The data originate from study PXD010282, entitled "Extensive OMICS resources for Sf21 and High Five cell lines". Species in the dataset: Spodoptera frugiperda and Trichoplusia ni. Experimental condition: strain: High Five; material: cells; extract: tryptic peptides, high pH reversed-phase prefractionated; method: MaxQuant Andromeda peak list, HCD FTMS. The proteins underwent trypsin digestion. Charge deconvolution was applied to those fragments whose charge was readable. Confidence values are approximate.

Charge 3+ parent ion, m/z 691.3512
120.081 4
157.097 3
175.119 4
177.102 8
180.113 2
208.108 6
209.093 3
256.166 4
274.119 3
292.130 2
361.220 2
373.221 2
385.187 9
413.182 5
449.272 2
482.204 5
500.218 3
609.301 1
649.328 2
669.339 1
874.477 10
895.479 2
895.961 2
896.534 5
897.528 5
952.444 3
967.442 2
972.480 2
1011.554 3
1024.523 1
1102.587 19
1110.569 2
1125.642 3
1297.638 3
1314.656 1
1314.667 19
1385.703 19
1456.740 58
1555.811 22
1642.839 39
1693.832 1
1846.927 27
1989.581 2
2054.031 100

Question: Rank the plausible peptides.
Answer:
1) QPGFSVAAPDLDEVRESVR | 0.99

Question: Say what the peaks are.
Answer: 1456.74 is y13, 1642.84 is y15, 1846.93 is y17, 1555.81 is y14, 1385.70 is y12, 1314.67 is y11, 1102.59 is y9, 874.48 is y7, 208.11 is b2-H2O, 413.18 is b4-NH3, 175.12 is y1, 120.08 is immonium F, 274.12 is internal GFS-H2O, 209.09 is b2-NH3, 500.22 is b5-NH3, 1297.64 is y11-NH3, 952.44 is b10-H2O, 649.33 is y11-NH3++, 373.22 is y6++, 292.13 is internal GFS, 361.22 is y3, 669.34 is b7-H2O, 1693.83 is b16-H2O

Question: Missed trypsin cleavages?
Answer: The count is 1, after R15.